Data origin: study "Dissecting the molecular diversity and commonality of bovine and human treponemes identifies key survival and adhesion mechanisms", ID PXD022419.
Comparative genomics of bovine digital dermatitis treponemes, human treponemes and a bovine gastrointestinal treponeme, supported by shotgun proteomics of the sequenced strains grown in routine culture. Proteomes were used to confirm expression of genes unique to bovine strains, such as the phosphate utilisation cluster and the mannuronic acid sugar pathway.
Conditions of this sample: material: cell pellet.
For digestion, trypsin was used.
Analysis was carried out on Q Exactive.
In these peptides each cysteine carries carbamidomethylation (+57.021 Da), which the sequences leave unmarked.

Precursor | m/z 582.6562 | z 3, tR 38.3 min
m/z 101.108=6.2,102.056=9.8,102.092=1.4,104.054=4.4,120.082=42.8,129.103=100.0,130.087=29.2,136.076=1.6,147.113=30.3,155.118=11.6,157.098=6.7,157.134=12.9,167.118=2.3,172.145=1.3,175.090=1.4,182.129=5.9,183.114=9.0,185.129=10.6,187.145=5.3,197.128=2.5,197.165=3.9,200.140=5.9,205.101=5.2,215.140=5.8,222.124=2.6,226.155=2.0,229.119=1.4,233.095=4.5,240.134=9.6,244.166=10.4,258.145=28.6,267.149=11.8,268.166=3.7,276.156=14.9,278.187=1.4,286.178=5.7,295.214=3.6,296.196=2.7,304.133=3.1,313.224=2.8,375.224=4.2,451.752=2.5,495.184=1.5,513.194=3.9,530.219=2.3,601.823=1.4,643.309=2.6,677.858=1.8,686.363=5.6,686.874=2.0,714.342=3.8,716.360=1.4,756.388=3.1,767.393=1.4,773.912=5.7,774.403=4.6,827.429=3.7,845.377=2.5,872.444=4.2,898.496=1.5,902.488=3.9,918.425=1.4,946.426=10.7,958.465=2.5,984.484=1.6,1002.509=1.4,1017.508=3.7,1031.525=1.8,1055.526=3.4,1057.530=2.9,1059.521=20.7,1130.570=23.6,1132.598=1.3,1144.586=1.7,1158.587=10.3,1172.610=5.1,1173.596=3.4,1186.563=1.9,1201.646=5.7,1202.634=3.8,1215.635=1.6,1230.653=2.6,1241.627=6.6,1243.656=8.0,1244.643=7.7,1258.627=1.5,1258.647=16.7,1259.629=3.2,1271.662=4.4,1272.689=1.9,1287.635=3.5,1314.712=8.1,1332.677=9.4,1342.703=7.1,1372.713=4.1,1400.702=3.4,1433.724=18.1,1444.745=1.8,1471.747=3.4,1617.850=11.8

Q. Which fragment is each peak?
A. 101.108: a1, 102.056: immonium E, 104.054: immonium M, 129.103: y1-H2O, 130.087: y1-NH3, 147.113: y1, 172.145: a2, 182.129: b2-H2O, 183.114: b2-NH3, 200.140: b2, 258.145: y2-H2O, 268.166: int ALT-H2O, 276.156: y2, 286.178: int ALT, 295.214: b3-H2O, 296.196: b3-NH3, 304.133: int TMA, 313.224: b3, 375.224: y3, 451.752: y7(2+), 530.219: int DREE, 677.858: b12-NH3(2+), 686.363: b12(2+), 773.912: y13(2+), 827.429: b8-NH3, 902.488: y7, 1201.646: y10, 1230.653: a11, 1241.627: b11-NH3, 1258.647: b11, 1332.677: y11, 1433.724: y12, 1617.850: y14

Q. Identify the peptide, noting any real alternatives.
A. KALTMALDREELVEK
Est. probability: 0.99
Competing matches: none in contention

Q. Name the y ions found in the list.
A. y1, y2, y3, y7, y10, y11, y12, y13 and y14.

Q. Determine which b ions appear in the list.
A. b2, b3, b11 and b12.

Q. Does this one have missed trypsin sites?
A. Yes: after K1 and R9 (2 in all).

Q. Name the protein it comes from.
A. Solute-binding protein family 5 domain-containing protein (HMPREF9195_01266, A0AA87NS15, Treponema medium), residues 313 to 327.